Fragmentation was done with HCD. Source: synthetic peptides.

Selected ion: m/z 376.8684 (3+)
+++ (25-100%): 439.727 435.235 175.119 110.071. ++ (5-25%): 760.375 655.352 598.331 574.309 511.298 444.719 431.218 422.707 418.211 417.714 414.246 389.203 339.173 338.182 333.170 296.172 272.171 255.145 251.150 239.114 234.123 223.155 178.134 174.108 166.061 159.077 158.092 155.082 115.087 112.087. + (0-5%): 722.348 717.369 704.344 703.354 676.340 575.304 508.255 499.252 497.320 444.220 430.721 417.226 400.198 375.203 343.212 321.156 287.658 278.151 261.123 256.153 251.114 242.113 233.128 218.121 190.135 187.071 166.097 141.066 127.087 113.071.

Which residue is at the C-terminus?
The residue is arginine (R).

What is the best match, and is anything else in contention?
LHTGERPYR
How sure: 0.99

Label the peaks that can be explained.
110.071 (immonium H) | 112.087 (immonium R-NH3) | 141.066 (int. TG-H2O) | 158.092 (y(1)-NH3) | 159.077 (int. TG) | 175.119 (y(1)) | 187.071 (int. GE) | 218.121 (y(3)^2) | 223.155 (a(2)) | 233.128 (int. PY-CO) | 239.114 (int. HT) | 251.150 (b(2)) | 261.123 (int. PY) | 287.658 (y(4)-NH3^2) | 296.172 (y(4)^2) | 321.156 (y(2)-NH3) | 338.182 (y(2)) | 339.173 (b(6)-NH3^2) | 389.203 (y(6)^2) | 417.226 (y(3)-H2O) | 418.211 (y(3)-NH3) | 430.721 (y(7)-H2O^2) | 431.218 (y(7)-NH3^2) | 435.235 (y(3)) | 439.727 (y(7)^2) | 444.220 (int. TGER) | 499.252 (y(8)-H2O^2) | 508.255 (y(8)^2) | 574.309 (y(4)-NH3) | 703.354 (y(5)-NH3) | 760.375 (y(6)-NH3)

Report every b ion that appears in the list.
b2.

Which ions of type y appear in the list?
y1, y2, y3, y4, y6, y7 and y8.

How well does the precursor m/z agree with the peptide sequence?
Calculation gives m/z 376.8685, hence an error of -0.2 ppm.

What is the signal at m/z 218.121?
What appears at m/z 218.121 is y(3)^2, namely the last 3 residues (PYR), charge 2+.